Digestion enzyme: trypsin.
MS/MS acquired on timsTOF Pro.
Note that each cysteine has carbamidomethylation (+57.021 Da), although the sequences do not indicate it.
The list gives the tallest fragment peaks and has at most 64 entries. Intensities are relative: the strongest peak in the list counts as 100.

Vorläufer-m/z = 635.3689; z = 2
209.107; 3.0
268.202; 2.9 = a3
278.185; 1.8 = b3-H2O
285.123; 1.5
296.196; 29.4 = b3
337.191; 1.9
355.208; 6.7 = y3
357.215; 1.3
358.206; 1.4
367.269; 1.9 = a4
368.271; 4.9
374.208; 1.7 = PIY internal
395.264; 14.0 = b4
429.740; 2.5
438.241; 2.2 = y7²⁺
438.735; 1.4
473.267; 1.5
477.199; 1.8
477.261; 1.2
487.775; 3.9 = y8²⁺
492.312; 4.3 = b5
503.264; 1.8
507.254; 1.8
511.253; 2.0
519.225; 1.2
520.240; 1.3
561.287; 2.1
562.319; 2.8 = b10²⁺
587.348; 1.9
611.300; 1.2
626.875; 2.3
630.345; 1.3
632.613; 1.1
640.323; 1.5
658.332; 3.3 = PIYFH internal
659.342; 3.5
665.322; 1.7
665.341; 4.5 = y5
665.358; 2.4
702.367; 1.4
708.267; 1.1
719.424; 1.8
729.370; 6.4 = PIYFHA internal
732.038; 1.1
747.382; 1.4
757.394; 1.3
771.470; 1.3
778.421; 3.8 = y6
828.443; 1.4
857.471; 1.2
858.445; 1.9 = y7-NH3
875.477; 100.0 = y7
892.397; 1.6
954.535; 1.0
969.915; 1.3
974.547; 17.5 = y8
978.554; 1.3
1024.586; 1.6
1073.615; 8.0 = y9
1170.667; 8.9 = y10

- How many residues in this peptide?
  A total of 11 residues.

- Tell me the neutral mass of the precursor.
  The value is 1268.723 Da, the product of (m/z − 1.00728) and 2.

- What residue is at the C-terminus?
  Lysine (K)

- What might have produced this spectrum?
  VPVVPIYFHAK
Assignment confidence: near certain, 99%
Lower-ranked matches: none close

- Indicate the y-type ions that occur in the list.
  y3, y5, y6, y7, y8, y9 and y10.

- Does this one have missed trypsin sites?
  The peptide contains none.

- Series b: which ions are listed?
  b3, b4, b5 and b10.